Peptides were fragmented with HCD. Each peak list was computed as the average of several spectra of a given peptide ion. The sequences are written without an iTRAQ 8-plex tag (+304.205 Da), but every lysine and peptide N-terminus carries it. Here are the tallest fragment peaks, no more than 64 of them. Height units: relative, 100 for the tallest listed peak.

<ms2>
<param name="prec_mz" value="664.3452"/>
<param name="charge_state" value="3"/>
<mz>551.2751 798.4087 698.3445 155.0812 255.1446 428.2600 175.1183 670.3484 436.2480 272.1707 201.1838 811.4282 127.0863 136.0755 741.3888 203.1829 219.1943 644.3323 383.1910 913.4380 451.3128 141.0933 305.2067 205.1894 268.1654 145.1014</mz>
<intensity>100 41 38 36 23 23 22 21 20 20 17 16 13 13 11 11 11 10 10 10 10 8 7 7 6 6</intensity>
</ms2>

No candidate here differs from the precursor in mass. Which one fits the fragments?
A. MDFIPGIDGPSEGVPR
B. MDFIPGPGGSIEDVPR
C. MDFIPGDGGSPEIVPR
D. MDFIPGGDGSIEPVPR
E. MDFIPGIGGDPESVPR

Candidate A. b and y ions with a match: 11 for A, 6 for B, 6 for C, 6 for D and 7 for E.

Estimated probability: 99%
Matched peaks: 127.09 internal PG-CO, 155.08 internal PG, 175.12 y1+, 255.14 y2-NH3+, 268.17 internal IPG, 272.17 y2+, 305.21 cleaved tag, 383.19 internal PGID, 428.26 y4+, 436.25 b1+, 551.28 b2+, 644.33 y6+, 670.35 a3+, 698.34 b3+, 741.39 y7+, 798.41 y8+, 811.43 b4+, 913.44 y9+